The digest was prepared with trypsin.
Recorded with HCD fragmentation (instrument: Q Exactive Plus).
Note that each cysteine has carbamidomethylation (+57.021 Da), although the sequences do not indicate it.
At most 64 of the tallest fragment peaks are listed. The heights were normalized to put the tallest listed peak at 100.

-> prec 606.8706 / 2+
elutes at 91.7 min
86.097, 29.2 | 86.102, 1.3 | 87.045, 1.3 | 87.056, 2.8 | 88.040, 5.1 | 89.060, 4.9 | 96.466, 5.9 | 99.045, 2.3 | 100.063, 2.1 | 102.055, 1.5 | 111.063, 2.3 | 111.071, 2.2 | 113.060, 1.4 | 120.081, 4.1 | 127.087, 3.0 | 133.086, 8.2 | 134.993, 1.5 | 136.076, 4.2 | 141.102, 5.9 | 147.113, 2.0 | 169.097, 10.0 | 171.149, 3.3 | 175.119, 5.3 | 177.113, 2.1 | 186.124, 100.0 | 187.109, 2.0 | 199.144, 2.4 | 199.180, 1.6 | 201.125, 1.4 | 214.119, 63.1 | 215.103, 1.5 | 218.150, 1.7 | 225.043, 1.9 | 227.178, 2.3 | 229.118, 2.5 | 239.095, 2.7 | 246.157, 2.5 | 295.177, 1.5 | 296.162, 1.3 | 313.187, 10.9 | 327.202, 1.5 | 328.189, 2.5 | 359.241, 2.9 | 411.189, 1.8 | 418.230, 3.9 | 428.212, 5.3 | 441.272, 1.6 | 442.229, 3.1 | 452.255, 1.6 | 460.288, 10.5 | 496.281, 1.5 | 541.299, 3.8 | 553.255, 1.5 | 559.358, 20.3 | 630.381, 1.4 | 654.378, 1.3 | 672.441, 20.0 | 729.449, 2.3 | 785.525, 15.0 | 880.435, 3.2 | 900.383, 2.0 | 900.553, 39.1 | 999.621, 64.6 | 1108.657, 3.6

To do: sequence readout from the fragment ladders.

The precursor sits at m/z 606.8706 with charge 2+, so the neutral mass is 1211.727 Da.

The y series is read from the C-terminus and starts from water plus a proton (19.018):
y1 175.119: +156.101 = R
y2 246.157: +71.038 = A
y3 359.241: +113.084 = L/I
y4 460.288: +101.047 = T
y5 559.358: +99.070 = V
y6 672.441: +113.083 = L/I
y7 785.525: +113.084 = L/I
y8 900.553: +115.028 = D
y9 999.621: +99.068 = V
End of the y ladder to MH+: 213.11 = a gap consistent with G + R, or N + V

Here is the b series, read from the N-terminus and starting from a proton (1.007):
b2 214.119: +213.112 = a gap consistent with G + R, or N + V
b3 313.187: +99.068 = V
b4 428.212: +115.025 = D
b5 541.299: +113.087 = L/I
b6 654.378: +113.079 = L/I

Sequence with mass gaps: [213.112 Da]VDLLVTLAR. Leu and Ile weigh the same, so both are written L.

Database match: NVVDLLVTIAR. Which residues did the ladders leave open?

Gap 213.112 -> NV (213.111)
Its calculated mass is 1211.724 Da, and the precursor gives 1211.727.

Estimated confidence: secure, 99%
Ion assignments: [(86.097, "Imm-L/I"), (87.056, "a1"), (88.040, "Imm-D"), (171.149, "int(VV-28)"), (175.119, "y1"), (186.124, "a2"), (187.109, "int(VD-28)"), (199.144, "int(VV)"), (201.125, "int(VT)"), (214.119, "b2"), (215.103, "int(VD)"), (229.118, "int(DL)"), (246.157, "y2"), (295.177, "b3-18"), (296.162, "b3-17"), (313.187, "b3"), (328.189, "int(VDL)"), (359.241, "y3"), (411.189, "b4-17"), (428.212, "b4"), (441.272, "int(VDLL)"), (460.288, "y4"), (541.299, "b5"), (559.358, "y5"), (654.378, "b6"), (672.441, "y6"), (785.525, "y7"), (900.553, "y8"), (999.621, "y9")]